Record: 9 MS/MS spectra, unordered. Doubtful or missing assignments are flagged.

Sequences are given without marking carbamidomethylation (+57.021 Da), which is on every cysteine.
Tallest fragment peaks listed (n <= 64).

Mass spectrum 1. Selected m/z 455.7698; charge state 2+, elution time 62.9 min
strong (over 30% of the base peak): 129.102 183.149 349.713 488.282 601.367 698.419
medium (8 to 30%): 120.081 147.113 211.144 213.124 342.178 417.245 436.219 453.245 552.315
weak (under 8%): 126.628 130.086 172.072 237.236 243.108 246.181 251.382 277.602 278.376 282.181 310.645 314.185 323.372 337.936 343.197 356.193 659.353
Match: (ac)-AVPLAGNVK
Chance of being right: 95%
Modified residues: acetylation on the N-terminus | Formula: C41H71N11O12 | Backbone bonds with an ion: 6 of 8 | Protein's organism: Trichoplusia ni | Precursor neutral mass: 909.525 Da | Stretches of unproven order: A1-V2, G6-N7
Marked peaks:
- y1, 147.113
- y2, 246.181
- y4, 417.245
- y5, 488.282
- y6, 601.367
- y7, 698.419
- y7++, 349.713
- b2, 213.124
- y1-H2O, 129.102
- y1-NH3, 130.086
- y3-NH3, 343.197
- a3, 282.181
- internal-GN, 172.072
- internal-PL-CO, 183.149
- internal-PL, 211.144
- internal-AGN, 243.108
- internal-AGNV, 342.178
- internal-LAGN, 356.193
- internal-PLAGN, 453.245
- internal-PLAGNV, 552.315

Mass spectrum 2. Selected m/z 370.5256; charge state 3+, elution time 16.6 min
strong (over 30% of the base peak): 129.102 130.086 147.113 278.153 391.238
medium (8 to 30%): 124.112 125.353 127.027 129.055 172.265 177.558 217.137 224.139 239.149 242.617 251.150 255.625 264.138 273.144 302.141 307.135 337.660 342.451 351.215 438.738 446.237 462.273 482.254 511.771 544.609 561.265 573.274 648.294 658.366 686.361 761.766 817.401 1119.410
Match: no reliable match
Precursor neutral mass: 1108.555 Da

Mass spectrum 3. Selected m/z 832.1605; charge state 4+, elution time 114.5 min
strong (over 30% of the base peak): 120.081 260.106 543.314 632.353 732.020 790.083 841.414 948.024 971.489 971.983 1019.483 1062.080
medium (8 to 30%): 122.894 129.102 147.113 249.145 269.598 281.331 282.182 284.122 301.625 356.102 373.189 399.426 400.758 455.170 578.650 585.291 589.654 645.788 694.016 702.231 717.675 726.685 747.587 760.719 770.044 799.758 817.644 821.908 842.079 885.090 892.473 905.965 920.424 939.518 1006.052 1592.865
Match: no peptide assigned
Precursor neutral mass: 3324.613 Da

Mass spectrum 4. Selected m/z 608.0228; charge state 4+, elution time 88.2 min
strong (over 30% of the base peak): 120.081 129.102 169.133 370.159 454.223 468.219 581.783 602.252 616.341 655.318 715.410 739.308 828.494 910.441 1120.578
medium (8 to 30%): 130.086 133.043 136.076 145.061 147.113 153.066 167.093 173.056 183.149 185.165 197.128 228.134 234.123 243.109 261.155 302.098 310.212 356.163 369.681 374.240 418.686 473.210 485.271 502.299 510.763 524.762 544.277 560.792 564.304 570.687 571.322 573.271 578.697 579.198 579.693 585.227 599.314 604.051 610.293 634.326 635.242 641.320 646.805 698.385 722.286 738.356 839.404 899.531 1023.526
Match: no confident match
Precursor neutral mass: 2428.062 Da

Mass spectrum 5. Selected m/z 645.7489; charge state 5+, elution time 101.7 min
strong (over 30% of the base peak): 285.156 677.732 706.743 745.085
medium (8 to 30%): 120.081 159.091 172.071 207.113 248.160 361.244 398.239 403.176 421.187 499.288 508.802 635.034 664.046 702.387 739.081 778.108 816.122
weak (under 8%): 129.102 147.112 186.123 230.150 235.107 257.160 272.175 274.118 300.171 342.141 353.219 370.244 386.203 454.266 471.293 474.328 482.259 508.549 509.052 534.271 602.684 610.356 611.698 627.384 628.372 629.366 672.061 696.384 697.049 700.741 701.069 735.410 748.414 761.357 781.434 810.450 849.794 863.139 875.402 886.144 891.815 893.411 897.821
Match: FSWLSGTNVDSPTTIRILQSINRTAYRK
Chance of being right: 90%
Modified residues: none | Formula: C143H230N42O43 | Backbone bonds with an ion: 10 of 27 | Protein's organism: Trichoplusia ni | Precursor neutral mass: 3223.708 Da | Stretches of unproven order: F1-S2, S5-T7, P12-T13, T14-R27
Marked peaks:
- y1, 147.112
- y15+++, 611.698
- y17+++, 677.732
- y18+++, 706.743
- y19+++, 745.085
- y20+++, 778.108
- y21+++, 816.122
- y24+++, 897.821
- b2, 235.107
- b3, 421.187
- b4, 534.271
- b8, 893.411
- y1-H2O, 129.102
- b3-H2O, 403.176
- b7-H2O, 761.357
- b8-H2O, 875.402
- a2, 207.113
- internal-WL-CO, 272.175
- internal-SW, 274.118
- internal-WL, 300.171
- Imm-F, 120.081
- Imm-W, 159.091

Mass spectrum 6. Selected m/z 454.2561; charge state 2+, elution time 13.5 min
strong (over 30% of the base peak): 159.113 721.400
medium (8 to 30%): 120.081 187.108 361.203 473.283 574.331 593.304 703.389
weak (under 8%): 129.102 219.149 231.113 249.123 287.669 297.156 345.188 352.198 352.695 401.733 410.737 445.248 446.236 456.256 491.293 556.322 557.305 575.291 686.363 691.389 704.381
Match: no peptide assigned
Precursor neutral mass: 906.498 Da

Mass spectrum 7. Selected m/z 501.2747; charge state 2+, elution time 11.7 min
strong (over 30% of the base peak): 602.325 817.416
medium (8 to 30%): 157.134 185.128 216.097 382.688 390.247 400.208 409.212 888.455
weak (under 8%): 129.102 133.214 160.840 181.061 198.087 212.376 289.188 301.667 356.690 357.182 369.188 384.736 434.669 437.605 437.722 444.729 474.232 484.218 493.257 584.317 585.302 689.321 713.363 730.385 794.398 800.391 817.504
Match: LASQPDRSK
Chance of being right: 90%
Modified residues: none | Formula: C41H72N14O15 | Backbone bonds with an ion: 5 of 8 | Protein's organism: Trichoplusia ni | Precursor neutral mass: 1000.535 Da | Stretches of unproven order: P5-D6, R7-K9
Marked peaks:
- y3, 390.247
- y5, 602.325
- y5++, 301.667
- y6, 730.385
- y7, 817.416
- y7++, 409.212
- y8, 888.455
- y8++, 444.729
- b2, 185.128
- y1-H2O, 129.102
- y5-H2O, 584.317
- y5-NH3, 585.302
- y6-NH3, 713.363
- y6-H2O++, 356.690
- y6-NH3++, 357.182
- y7-NH3, 800.391
- y7-H2O++, 400.208
- a2, 157.134
- internal-SQ-H2O, 198.087
- internal-SQ, 216.097
- internal-PDR, 369.188

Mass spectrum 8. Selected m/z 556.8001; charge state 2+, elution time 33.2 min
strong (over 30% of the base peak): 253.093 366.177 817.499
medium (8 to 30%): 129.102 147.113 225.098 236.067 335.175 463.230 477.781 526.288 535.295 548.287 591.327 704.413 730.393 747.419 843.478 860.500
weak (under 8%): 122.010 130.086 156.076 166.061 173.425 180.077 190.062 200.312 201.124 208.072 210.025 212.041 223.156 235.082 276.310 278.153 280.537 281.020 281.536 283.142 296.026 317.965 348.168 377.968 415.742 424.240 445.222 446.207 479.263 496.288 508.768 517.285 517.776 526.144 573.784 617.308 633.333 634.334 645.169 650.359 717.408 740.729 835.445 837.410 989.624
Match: HDLRKMANK
Chance of being right: 50%
Precursor neutral mass: 1111.586 Da
Marked peaks:
- y1, 147.113
- y4, 463.230
- y5, 591.327
- y6, 747.419
- y7, 860.500
- b2, 253.093
- b3, 366.177
- y1-H2O, 129.102
- y1-NH3, 130.086
- y4-H2O, 445.222
- y4-NH3, 446.207
- y6-NH3, 730.393
- y7-NH3, 843.478
- y8-H2O++, 479.263
- b2-H2O, 235.082
- b3-H2O, 348.168
- a2, 225.098
- parent-NH3++, 548.287

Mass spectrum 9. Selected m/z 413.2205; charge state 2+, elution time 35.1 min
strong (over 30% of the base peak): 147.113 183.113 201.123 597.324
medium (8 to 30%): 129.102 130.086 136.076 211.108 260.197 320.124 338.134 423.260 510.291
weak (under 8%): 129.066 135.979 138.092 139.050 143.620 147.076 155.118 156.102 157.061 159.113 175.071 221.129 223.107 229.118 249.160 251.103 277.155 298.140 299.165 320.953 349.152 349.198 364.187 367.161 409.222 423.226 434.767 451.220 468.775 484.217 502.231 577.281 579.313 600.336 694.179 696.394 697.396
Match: EVSSYIK
Chance of being right: 98%
Modified residues: none | Formula: C37H60N8O13 | Backbone bonds with an ion: 6 of 6 | Precursor neutral mass: 824.426 Da | Stretches of unproven order: none
Marked peaks:
- y1, 147.113
- y2, 260.197
- y3, 423.260
- y4, 510.291
- y5, 597.324
- y5++, 299.165
- y6, 696.394
- b2, 229.118
- y1-H2O, 129.102
- y1-NH3, 130.086
- y5-H2O, 579.313
- b2-H2O, 211.108
- b3-H2O, 298.140
- a2, 201.123
- internal-SS-CO, 147.076
- internal-SS-H2O, 157.061
- internal-SS, 175.071
- internal-SY-CO, 223.107
- internal-YI-CO, 249.160
- internal-SY, 251.103
- internal-YI, 277.155
- internal-SSY-H2O, 320.124
- internal-SSY, 338.134
- internal-SYI, 364.187
- internal-SSYI, 451.220
- Imm-Y, 136.076

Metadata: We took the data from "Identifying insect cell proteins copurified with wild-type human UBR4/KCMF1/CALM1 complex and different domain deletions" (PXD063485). The sample analysed here came from Trichoplusia ni. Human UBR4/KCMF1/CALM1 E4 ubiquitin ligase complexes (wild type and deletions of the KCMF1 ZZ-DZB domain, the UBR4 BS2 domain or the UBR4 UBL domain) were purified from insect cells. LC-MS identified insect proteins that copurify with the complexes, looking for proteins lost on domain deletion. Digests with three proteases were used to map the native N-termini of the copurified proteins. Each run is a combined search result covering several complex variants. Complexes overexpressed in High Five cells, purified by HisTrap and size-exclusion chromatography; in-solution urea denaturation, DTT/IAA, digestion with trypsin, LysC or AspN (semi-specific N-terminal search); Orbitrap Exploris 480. The proteins underwent trypsin digestion. The instrument was Orbitrap Exploris 480, and the fragmentation method was HCD.